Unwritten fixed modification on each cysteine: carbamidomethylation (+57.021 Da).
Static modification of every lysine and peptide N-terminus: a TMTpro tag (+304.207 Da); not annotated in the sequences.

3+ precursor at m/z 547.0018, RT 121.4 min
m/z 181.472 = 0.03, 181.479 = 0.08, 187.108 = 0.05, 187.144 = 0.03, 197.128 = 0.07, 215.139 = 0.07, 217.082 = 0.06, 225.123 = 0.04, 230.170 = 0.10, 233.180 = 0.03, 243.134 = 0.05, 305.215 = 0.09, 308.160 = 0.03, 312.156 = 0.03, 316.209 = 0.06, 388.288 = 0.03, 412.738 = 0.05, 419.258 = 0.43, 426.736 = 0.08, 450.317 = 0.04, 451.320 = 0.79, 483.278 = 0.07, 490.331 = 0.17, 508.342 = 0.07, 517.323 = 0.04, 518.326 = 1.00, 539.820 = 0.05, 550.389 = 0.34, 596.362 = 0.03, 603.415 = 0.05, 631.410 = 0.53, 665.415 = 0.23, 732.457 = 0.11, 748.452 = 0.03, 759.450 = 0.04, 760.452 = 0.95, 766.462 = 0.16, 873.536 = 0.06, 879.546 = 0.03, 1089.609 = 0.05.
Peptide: NVLELTDVK
Assignment confidence: very high
Elemental formula: C61[13C]14H129N13[15N]4O22 | Monoisotopic mass: 1637.9849 Da | Error: -0.8 ppm | Explained intensity: 85% | Bond coverage: 8 of 8 | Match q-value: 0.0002 | Precursor neutral mass: 1637.984 Da
Fragment ions:
* 187.14 = int(LT-CO)
* 197.13 = int(LT-H2O)
* 215.14 = int(LT)
* 217.08 = int(TD)
* 225.12 = int(LE-H2O)
* 243.13 = int(LE)
* 305.22 = tag ion
* 419.26 = b1
* 451.32 = y1
* 490.33 = a2
* 518.33 = b2
* 550.39 = y2
* 603.42 = a3
* 631.41 = b3
* 665.42 = y3
* 732.46 = a4
* 748.45 = y4-H2O
* 760.45 = b4
* 766.46 = y4
* 873.54 = b5
* 879.55 = y5
* 1089.61 = b7

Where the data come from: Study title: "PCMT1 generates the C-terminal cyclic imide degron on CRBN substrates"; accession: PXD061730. The study covers Homo sapiens and Mus musculus. The sample: run type: fraction series; material: hippocampus; tmt channels: wild type and Crbn knockout mice (4 each); fraction: 10. Proteins were digested with trypsin. How were the spectra acquired? On Orbitrap Eclipse, using HCD.